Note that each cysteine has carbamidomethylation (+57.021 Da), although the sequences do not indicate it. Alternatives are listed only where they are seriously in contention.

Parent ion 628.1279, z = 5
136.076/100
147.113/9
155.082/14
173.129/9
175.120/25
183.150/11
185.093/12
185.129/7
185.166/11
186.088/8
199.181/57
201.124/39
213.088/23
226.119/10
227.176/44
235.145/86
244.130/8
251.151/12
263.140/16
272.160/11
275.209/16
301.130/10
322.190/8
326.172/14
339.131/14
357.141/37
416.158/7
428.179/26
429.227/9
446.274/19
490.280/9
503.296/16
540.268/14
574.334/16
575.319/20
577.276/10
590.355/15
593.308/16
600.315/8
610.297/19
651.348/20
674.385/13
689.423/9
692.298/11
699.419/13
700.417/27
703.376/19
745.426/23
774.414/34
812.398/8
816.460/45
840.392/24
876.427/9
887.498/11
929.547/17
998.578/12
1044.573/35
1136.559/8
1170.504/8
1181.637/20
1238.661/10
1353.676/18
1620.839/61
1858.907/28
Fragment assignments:
* 147.113 = y1 +K
* 275.209 = y2 +K
* 590.355 = y5 +SID
* 689.423 = y6 +V
* 1858.907 = y17
* 1136.559 = y20++ +YHL
* 227.176 = b2 +II
* 199.181 = a2
* 326.172 = PDI internal
* 416.158 = DYH internal
* 428.179 = PESGG internal
* 540.268 = PDIVD internal
* 136.076 = Y immonium
Match: IIVPDIVDYHLPESGGFHNCAIVSIDKK - good, 90%
Chemical formula: C142H222N36O42S | Monoisotopic mass: 3135.6063 Da | Precursor error: -1.0 ppm | Share of listed intensity explained: 27% | Backbone bonds with an ion: 7 of 27 | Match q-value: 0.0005 | Taxon: Streptomyces rimosus | Order not fixed by the main ion series: V3-D8, Y9-L11, P12-I22, S24-D26

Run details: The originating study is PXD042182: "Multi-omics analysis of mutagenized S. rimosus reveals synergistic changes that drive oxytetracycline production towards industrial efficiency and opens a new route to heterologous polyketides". Organism: Streptomyces rimosus subsp. rimosus. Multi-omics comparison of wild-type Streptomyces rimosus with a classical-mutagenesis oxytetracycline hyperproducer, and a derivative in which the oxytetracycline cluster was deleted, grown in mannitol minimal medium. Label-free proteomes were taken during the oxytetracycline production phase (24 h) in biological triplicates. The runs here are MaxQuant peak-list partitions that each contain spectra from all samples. Sample conditions: material: cells. Digest: trypsin. The instrument in this experiment was Q Exactive HF. The peak lists were processed by MaxQuant, which moves fragments of known charge to their 1+ m/z.